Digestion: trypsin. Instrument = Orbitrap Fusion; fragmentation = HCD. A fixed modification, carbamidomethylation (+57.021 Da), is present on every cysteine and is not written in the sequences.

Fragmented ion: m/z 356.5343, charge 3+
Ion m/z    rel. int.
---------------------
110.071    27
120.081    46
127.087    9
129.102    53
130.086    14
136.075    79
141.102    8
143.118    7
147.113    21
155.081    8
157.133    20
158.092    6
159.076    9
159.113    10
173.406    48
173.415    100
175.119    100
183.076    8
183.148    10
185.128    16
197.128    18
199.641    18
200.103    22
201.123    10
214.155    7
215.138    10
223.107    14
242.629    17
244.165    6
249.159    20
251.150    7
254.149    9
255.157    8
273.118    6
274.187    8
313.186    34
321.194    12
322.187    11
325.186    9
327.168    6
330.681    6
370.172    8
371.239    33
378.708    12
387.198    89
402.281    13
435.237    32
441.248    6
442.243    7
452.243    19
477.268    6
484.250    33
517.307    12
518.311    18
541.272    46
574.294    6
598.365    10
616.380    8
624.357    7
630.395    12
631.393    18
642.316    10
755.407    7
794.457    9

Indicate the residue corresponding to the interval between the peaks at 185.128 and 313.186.
Gap: 128.058 | Match: glutamine (Q) | Residue mass: 128.059

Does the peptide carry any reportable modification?
Nope.

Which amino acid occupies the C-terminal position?
Arginine (R).

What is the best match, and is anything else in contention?
IAQITGPPDR
Est. probability: 99%
Competing matches: none close

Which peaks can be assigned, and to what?
y1 175.119 | y3 387.198 | y5 541.272 | b3 313.186 | y4 484.250 | a2 157.133 | y4^2 242.629 | b2 185.128 | y6 642.316 | y3-NH3 370.172 | y7 755.407 | y2-NH3 273.118 | y1-NH3 158.092

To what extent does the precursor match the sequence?
The m/z calculates to 356.5330, so the error is +3.7 ppm.

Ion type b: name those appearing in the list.
b2 and b3.